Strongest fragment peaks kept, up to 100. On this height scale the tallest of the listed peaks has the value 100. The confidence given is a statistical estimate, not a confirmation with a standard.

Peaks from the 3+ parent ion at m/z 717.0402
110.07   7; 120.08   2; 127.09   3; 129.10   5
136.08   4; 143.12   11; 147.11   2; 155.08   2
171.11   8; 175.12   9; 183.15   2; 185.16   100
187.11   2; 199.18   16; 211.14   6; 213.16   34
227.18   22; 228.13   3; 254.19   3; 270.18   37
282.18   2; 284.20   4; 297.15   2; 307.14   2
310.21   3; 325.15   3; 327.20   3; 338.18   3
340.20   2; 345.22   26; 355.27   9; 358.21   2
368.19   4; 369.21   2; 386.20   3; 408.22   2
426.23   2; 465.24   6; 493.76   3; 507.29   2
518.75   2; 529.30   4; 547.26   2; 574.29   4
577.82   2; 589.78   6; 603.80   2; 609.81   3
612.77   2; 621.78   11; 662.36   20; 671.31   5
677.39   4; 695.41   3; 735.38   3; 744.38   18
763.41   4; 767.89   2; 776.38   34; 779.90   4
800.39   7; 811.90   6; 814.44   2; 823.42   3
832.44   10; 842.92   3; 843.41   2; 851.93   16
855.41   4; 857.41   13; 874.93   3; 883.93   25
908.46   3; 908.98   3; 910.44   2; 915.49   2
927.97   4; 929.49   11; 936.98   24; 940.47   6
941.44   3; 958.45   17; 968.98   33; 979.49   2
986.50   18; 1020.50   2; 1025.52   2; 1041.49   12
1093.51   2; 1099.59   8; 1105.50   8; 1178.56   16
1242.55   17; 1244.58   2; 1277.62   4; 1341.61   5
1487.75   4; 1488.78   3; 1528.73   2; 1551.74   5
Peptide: VIGLGSAPLVHM(+15.99)TGPENDGIR (confidence 0.99)
Calculated mass: 2148.0997 Da
Precursor error: -0.4 ppm
Organism: Mus musculus
Fragment matches:
- y1, 175.12
- y3, 345.22
- y5, 574.29
- y7, 800.39
- y8, 857.41
- y9, 958.45
- y10, 1105.50
- y11, 1242.55
- y11^2, 621.78
- y12, 1341.61
- y12^2, 671.31
- y14, 1551.74
- y14^2, 776.38
- y15^2, 811.90
- y16^2, 855.41
- y17^2, 883.93
- y18^2, 940.47
- y19^2, 968.98
- y20^2, 1025.52
- b2, 213.16
- b3, 270.18
- b8, 695.41
- y10-CH4SO, 1041.49
- y11-CH4SO, 1178.56
- y11-CH4SO^2, 589.78
- y11-H2O^2, 612.77
- y12-CH4SO, 1277.62
- y14-CH4SO, 1487.75
- y14-CH4SO^2, 744.38
- y15-CH4SO^2, 779.90
- y16-CH4SO^2, 823.42
- y17-CH4SO^2, 851.93
- y17-H2O^2, 874.93
- y18-CH4SO^2, 908.46
- y19-CH4SO^2, 936.98
- b8-H2O, 677.39
- b20-NH3^2, 979.49
- a2, 185.16
- int. GP-CO, 127.09
- int. IG-CO, 143.12
- int. GP, 155.08
- int. IG, 171.11
- int. PL-CO, 183.15
- int. PL, 211.14
- int. GLG, 228.13
- int. APL, 282.18
- int. IGL, 284.20
- int. PLV, 310.21
- imm H, 110.07

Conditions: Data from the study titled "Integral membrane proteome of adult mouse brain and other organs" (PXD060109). Organism: Mus musculus. Sample details: genotype: wild type; material: intestine; extract: integral membrane fraction (carbonate-extracted); time: adult. Cleaved with trypsin.